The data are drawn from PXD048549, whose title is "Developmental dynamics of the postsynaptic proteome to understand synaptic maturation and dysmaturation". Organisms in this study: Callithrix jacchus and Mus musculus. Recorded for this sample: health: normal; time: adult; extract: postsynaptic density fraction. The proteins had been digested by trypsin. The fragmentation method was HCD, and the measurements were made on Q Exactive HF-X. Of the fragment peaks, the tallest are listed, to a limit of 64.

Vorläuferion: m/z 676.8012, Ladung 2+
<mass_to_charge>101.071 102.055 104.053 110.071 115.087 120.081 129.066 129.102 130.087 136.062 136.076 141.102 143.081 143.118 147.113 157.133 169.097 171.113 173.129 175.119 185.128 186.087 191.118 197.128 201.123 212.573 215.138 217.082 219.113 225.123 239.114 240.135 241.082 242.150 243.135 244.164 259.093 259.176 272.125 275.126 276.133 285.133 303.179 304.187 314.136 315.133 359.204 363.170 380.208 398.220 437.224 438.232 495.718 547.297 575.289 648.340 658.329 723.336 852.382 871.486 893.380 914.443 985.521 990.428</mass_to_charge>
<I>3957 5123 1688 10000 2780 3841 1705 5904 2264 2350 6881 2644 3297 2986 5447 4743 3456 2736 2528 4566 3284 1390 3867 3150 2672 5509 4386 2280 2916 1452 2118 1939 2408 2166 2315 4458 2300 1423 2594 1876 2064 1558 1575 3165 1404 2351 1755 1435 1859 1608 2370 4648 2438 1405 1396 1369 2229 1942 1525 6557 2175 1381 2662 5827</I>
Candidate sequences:
  AFGSPGGGC(cm)ISEGR, highly likely
Modifications: carboxymethylation on C9; Elemental formula: C55H85N17O21S; Error: +3.8 ppm; Bonds covered: 5 of 13; From protein: protein-ribulosamine 3-kinase (FN3K, F6U657)
Interpreted peaks: 102.055 immonium E; 120.081 immonium F; 175.119 y(1); 191.118 a(2); 219.113 b(2); 276.133 b(3); 363.170 b(4); 495.718 y(10)^2+; 893.380 y(9); 990.428 y(10)